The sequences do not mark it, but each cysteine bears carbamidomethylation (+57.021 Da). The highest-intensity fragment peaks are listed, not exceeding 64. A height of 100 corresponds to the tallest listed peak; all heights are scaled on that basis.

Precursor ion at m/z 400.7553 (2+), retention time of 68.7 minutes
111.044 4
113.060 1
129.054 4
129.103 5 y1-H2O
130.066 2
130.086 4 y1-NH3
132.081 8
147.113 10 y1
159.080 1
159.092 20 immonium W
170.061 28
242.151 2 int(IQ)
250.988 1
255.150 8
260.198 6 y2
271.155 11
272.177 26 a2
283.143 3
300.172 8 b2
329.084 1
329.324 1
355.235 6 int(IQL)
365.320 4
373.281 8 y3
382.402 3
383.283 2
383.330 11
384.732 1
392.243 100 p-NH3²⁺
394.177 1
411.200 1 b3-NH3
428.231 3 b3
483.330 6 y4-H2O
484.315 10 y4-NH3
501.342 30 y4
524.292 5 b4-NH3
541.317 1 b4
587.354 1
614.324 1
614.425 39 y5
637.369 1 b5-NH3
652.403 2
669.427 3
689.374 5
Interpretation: WIQLLK - 0.70 / WLQILK - 0.25
I/L variants: identical fragment masses.
Observed mass: 799.496 Da

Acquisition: Sample: Homo sapiens. Proteins were subjected to digestion with trypsin. Fragmentation was carried out by HCD.